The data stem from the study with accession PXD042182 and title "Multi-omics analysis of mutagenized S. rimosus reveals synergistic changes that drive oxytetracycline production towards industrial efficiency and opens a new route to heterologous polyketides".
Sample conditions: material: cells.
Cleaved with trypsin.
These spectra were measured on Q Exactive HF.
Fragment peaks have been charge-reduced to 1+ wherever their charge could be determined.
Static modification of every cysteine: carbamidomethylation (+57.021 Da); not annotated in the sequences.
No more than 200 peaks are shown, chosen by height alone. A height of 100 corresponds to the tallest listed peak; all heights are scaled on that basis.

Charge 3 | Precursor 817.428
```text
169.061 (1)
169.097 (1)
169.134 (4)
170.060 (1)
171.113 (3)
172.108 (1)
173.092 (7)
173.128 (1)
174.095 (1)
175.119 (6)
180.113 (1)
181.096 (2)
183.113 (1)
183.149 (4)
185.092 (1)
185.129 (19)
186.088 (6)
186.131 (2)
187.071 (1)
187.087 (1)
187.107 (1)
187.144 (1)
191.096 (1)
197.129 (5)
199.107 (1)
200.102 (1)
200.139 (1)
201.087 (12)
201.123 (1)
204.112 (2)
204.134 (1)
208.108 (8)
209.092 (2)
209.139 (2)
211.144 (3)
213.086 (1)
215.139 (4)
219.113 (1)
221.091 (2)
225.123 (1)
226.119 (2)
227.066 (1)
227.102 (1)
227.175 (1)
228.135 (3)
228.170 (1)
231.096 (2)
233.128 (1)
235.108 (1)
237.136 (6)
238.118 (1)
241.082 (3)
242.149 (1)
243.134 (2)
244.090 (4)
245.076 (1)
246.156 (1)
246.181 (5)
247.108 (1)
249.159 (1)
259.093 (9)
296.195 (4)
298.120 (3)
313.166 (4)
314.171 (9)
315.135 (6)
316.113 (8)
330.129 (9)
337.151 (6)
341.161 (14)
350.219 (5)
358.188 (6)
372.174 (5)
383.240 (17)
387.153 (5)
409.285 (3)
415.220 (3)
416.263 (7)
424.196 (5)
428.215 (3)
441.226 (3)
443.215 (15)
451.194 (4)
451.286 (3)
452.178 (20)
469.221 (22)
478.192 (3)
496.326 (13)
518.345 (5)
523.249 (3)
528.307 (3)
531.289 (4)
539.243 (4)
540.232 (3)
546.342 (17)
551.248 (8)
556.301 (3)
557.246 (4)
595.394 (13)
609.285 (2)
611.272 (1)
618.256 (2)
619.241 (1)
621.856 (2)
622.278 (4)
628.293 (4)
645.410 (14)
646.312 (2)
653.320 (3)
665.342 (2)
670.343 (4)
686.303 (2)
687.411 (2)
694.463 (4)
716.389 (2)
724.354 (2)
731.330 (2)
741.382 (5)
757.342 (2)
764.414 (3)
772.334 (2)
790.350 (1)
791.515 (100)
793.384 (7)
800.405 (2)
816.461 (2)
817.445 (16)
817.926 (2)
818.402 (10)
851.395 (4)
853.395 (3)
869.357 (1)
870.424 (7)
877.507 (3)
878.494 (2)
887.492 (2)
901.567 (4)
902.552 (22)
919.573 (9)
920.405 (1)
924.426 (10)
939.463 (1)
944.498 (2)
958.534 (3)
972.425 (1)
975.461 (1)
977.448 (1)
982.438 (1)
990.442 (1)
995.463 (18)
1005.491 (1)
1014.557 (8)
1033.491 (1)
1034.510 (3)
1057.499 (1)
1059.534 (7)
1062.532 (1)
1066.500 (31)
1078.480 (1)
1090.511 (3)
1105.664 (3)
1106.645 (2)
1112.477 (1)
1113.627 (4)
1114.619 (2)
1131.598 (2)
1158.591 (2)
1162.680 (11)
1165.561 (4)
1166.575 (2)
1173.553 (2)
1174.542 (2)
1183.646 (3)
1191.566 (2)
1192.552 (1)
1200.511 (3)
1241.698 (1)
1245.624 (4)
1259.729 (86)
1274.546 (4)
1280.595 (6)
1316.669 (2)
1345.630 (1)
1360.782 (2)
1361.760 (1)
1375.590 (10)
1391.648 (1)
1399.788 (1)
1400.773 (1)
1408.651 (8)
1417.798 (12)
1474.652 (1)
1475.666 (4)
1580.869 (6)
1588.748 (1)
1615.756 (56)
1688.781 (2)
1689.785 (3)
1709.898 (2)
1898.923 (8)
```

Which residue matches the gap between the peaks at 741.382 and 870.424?
The residue mass of glutamate (E) is 129.043, which matches the gap of 129.042.

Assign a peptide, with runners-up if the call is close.
LAEEINAEYGTPGWQPVVLHVK
Confidence in the match: very strong

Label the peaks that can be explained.
169.134 = internal PV-CO; 171.113 = internal TP-CO; 173.092 = internal AE-CO; 174.095 = internal AE-CO M+1; 181.096 = internal TP-H2O; 185.129 = b2; 186.088 = internal NA; 186.131 = b2 M+1; 197.129 = internal PV; 199.107 = internal TP; 200.139 = internal IN-CO; 201.087 = internal AE; 209.139 = internal HV-CO; 215.139 = internal EI-CO; 221.091 = internal YG; 225.123 = internal EI-H2O; 226.119 = internal QP; 228.135 = internal IN; 228.170 = y2-H2O; 231.096 = internal EE-CO; 237.136 = internal HV; 241.082 = internal EE-H2O; 243.134 = internal EI; 246.181 = y2; 259.093 = internal EE; 296.195 = internal PVV; 314.171 = b3; 330.129 = internal AEE; 341.161 = internal PGW; 350.219 = internal VLH; 383.240 = y3; 409.285 = internal PVVL; 415.220 = a4; 428.215 = internal EINA; 443.215 = b4; 469.221 = internal PGWQ; 478.192 = internal NAEY; 496.326 = y4; 528.307 = a5; 546.342 = internal PVVLH; 556.301 = b5; 595.394 = y5; 621.856 = y11-NH3 2+; 645.410 = internal PVVLHV; 653.320 = b6-NH3; 665.342 = internal PGWQPV; 670.343 = b6; 694.463 = y6; 724.354 = b7-NH3; 741.382 = b7; 791.515 = y7; 853.395 = b8-NH3; 870.424 = b8; 902.552 = y8-NH3; 919.573 = y8; 1005.491 = a9; 1033.491 = b9; 1090.511 = b10; 1105.664 = y9; 1162.680 = y10; 1173.553 = b11-H2O; 1174.542 = b11-NH3; 1191.566 = b11; 1259.729 = y11; 1345.630 = b13; 1360.782 = y12; 1399.788 = y13-H2O; 1400.773 = y13-NH3; 1417.798 = y13; 1580.869 = y14; 1709.898 = y15

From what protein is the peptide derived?
Trehalose-phosphate synthase (otsA, A0ABY3Z2D3), residues 352 to 373.

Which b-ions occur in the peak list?
b2, b3, b4, b5, b6, b7, b8, b9, b10, b11 and b13.

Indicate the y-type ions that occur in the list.
y2, y3, y4, y5, y6, y7, y8, y9, y10, y11, y12, y13, y14 and y15.

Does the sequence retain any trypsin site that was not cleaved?
Zero missed sites.